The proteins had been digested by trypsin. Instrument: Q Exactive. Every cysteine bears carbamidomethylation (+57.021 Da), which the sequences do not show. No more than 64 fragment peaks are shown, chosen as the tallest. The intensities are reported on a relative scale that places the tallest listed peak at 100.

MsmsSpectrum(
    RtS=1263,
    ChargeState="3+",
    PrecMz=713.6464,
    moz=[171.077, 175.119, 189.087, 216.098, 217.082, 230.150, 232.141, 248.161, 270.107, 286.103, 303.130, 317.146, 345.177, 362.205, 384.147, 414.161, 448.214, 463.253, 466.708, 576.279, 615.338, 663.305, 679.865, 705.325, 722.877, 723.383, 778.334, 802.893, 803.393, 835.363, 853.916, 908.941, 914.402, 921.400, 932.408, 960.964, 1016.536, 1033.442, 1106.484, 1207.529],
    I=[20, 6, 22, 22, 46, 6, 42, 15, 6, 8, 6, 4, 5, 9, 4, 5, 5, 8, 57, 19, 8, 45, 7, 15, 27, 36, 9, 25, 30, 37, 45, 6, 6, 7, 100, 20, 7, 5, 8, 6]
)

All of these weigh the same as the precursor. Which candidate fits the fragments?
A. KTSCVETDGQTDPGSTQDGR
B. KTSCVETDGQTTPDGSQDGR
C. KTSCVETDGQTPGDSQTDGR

It is C, KTSCVETDGQTPGDSQTDGR. The matched b and y ions number 12 for A, 11 for B and 14 for C.

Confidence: 99%
Identified fragments: y9 = 932.408; y9++ = 466.708; internal TD = 217.082; y6 = 663.305; y2 = 232.141; y8 = 835.363; y4-NH3++ = 216.098; internal TS = 189.087; internal TS-H2O = 171.077; b5 = 576.279; b6 = 705.325; y7 = 778.334; b10 = 1106.484; b8 = 921.400; internal PGD = 270.107; b2 = 230.150; b11 = 1207.529; y1 = 175.119; y9-H2O = 914.402; y4 = 448.214; internal SQT = 317.146